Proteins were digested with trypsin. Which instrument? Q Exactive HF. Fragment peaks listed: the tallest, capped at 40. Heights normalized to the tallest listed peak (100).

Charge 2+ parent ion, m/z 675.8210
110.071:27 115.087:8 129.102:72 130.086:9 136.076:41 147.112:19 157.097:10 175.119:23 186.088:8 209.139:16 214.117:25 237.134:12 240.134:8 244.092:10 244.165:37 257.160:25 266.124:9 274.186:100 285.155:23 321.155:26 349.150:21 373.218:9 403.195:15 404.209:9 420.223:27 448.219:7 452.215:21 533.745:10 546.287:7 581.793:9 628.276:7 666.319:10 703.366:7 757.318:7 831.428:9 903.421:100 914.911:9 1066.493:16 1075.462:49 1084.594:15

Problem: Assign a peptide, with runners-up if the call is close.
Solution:
  VGGAYPEMAAQEK (high, 99%)

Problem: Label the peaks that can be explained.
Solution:
a2	129.102
y1-NH3	130.086
immonium Y	136.076
y1	147.112
b2	157.097
int. GGA	186.088
b3	214.117
a4	257.160
b4	285.155
int. GGAY	349.150
y3	404.209
a5	420.223
b5	448.219
y8++	452.215
y9++	533.745
y5	546.287
int. PEMAAQ	628.276
y8	903.421
y9	1066.493

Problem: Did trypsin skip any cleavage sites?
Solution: Missed cleavages: none.